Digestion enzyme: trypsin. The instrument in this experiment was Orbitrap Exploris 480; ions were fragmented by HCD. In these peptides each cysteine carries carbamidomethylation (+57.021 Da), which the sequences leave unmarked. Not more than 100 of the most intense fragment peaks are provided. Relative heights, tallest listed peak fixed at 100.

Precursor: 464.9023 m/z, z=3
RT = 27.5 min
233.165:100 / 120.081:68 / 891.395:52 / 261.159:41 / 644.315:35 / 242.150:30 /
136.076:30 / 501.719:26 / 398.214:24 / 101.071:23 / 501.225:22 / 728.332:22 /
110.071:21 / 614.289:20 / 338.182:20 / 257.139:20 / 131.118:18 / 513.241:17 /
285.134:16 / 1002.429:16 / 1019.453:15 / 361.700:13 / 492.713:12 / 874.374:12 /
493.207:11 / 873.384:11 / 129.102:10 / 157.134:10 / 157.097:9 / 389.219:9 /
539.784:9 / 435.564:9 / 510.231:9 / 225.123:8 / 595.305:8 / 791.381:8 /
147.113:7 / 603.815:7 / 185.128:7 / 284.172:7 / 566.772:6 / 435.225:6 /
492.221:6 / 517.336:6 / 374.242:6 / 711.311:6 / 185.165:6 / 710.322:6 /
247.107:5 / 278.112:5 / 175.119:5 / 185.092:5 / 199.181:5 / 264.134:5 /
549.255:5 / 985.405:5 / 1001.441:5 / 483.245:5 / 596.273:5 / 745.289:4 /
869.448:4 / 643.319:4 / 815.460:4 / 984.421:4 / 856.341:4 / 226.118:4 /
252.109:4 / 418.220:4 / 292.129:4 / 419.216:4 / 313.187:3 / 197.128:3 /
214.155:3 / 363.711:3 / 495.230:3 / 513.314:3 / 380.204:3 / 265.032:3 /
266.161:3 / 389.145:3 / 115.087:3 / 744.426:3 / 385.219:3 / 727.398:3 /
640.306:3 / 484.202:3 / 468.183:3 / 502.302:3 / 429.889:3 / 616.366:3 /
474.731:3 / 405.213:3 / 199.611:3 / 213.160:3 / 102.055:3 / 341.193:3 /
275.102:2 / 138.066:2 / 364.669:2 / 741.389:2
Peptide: IFIQYNTDGGHK, probability 0.99
Mods: none; Chemical formula: C63H93N17O19; Precursor mass error: +1.2 ppm; Intensity explained: 64%; Bonds covered: 11 of 11; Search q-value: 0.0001; Observed mass: 1391.685 Da; Residues the ladder does not order: none
What each peak is: y1 at 147.113 | y2 at 284.172 | y3 at 341.193 | y4 at 398.214 | y4^2+ at 199.611 | y5 at 513.241 | y6 at 614.289 | y7 at 728.332 | y7^2+ at 364.669 | y8 at 891.395 | y9 at 1019.453 | y9^2+ at 510.231 | y10^2+ at 566.772 | y11^2+ at 640.306 | b2 at 261.159 | b3 at 374.242 | b4 at 502.302 | y1-H2O at 129.102 | y2-H2O at 266.161 | y4-H2O at 380.204 | y5-H2O at 495.230 | y6-H2O at 596.273 | y7-H2O at 710.322 | y7-NH3 at 711.311 | y8-H2O at 873.384 | y8-NH3 at 874.374 | y9-H2O at 1001.441 | y9-NH3 at 1002.429 | y9-H2O^2+ at 501.225 | y9-NH3^2+ at 501.719 | a2 at 233.165 | internal-IQ-CO at 214.155 | internal-IQ at 242.150 | internal-GGH at 252.109 | internal-QY-CO at 264.134 | internal-YN at 278.112 | internal-QY at 292.129 | internal-FIQ at 389.219 | internal-IQY at 405.213 | Imm-Q at 101.071 | Imm-H at 110.071 | Imm-F at 120.081 | Imm-Y at 136.076